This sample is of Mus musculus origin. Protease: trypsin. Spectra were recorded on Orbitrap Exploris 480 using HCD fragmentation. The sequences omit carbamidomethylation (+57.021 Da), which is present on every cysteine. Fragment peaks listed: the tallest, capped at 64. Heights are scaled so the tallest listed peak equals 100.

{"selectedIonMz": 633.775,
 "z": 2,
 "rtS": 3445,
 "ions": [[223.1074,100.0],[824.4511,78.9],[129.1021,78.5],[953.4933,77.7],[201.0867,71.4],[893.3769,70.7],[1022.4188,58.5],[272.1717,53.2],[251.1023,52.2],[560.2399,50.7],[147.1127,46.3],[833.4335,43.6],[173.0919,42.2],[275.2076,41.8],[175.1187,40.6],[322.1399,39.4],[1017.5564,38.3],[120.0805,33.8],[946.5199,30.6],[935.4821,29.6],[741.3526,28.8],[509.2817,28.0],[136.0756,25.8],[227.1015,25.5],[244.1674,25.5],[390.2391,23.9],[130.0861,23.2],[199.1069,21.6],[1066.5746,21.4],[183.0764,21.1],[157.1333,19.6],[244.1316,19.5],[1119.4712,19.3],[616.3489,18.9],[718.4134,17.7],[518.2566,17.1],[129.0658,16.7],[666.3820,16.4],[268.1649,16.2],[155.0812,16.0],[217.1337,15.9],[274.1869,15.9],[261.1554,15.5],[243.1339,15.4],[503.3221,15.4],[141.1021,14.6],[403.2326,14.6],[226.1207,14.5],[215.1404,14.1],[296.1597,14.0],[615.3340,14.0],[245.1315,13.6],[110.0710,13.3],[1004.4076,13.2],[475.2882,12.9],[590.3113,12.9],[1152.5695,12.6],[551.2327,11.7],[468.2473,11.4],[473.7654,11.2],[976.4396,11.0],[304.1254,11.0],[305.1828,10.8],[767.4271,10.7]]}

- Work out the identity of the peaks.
  y1 175.1187
y2 274.1869
y3 403.2326
y4 518.2566
y7 893.3769
y8 1022.4188
y9 1119.4712
y9++ 560.2399
b2 245.1315
y8-H2O 1004.4076
y9-H2O++ 551.2327
a2 217.1337
imm. F 120.0805

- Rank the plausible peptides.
  FPESCQDEVR
Confidence: 99%
Also possible: nothing close
Likely co-fragmented peptide: SYALDKDVASAK, charge 2, m/z 634.33; its peaks: y1 147.1127, b2 251.1023, y3 305.1828, b3 322.1399, y5 475.2882, y6 590.3113, y7 718.4134, y8 833.4335, y9 946.5199, y10 1017.5564